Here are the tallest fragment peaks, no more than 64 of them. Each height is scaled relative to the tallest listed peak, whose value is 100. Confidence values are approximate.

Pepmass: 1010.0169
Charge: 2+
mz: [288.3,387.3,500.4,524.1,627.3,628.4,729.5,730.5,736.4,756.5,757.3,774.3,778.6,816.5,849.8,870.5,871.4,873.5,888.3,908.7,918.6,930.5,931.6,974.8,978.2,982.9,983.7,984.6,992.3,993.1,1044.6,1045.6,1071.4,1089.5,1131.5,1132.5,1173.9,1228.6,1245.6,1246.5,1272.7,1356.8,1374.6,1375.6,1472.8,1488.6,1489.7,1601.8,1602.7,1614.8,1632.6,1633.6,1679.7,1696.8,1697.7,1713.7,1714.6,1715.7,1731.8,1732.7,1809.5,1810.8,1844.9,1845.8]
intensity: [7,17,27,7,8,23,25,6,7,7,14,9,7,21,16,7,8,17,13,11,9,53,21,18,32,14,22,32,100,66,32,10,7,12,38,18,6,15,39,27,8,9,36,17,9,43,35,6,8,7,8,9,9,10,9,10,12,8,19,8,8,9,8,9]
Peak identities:
288.3,y2 +LR
387.3,y3 +V
500.4,y4 +L
628.4,y5 +Q
729.5,y6 +T
816.5,y7 +S
873.5,y8 +G
930.5,y9 +G
1044.6,y10 +N
1131.5,y11 +S
1245.6,y12 +N
1374.6,y13 +E
1488.6,y14 +N
1601.8,y15 +L
774.3,b6
888.3,b7 +N
1089.5,b9 +SN
1632.6,b15
1731.8,b16 +V
1844.9,b17 +L
1228.6,y12-NH3
1356.8,y13-H2O
627.3,b5-H2O
756.5,b6-H2O
757.3,b6-NH3
870.5,b7-H2O
871.4,b7-NH3
1071.4,b9-H2O
1614.8,b15-H2O
730.5,y6 iso1
931.6,y9 iso1
1045.6,y10 iso1
1132.5,y11 iso1
1246.5,y12 iso1
1375.6,y13 iso1
1489.7,y14 iso1
1633.6,b15 iso1
1732.7,b16 iso1
1845.8,b17 iso1
Proposed peptide: IW(+3.99)NLNENSNGGSTQLVLR [0.85]
Modified residues: oxidation to kynurenine on W2; Matched intensity: 61%; Bond coverage: 15 of 17; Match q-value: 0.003; Precursor neutral mass: 2018.019 Da; Order taken from the database: I1-N3

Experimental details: Sample source (organism): Homo sapiens. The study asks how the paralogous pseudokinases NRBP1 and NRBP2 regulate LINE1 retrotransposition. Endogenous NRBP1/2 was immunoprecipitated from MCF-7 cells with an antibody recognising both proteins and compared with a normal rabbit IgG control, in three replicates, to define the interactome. Experimental condition: strain: MCF-7; material: cells; extract: immunoprecipitate, in-gel trypsin digest. Peptides were produced with trypsin as the protease. The fragment scans are low resolution (about ±0.5 m/z).